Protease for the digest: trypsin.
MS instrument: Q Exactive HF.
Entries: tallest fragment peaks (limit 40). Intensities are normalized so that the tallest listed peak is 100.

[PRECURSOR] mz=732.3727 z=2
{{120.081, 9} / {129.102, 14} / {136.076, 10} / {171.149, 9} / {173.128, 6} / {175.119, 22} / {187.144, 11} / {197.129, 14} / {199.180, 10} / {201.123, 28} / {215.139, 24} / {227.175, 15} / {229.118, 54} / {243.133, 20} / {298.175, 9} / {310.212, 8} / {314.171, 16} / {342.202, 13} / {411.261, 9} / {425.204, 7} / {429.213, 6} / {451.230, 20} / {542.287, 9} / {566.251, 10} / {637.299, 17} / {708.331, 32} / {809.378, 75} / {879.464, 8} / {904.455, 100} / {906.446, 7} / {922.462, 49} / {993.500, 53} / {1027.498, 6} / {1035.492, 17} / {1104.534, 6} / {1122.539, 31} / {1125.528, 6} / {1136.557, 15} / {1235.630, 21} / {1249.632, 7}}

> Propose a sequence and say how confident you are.
  VELEALTAADFER (confidence 99%)

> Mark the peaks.
120.081 is Imm-F, 175.119 is y1, 187.144 is int. LT-CO, 197.129 is int. LT-H2O, 201.123 is a2, 215.139 is int. LT, 229.118 is b2, 243.133 is int. EL, 314.171 is int. LEA, 342.202 is b3, 451.230 is y3, 542.287 is b5, 566.251 is y4, 637.299 is y5, 708.331 is y6, 809.378 is y7, 904.455 is y8-H2O, 922.462 is y8, 993.500 is y9, 1104.534 is y10-H2O, 1122.539 is y10, 1235.630 is y11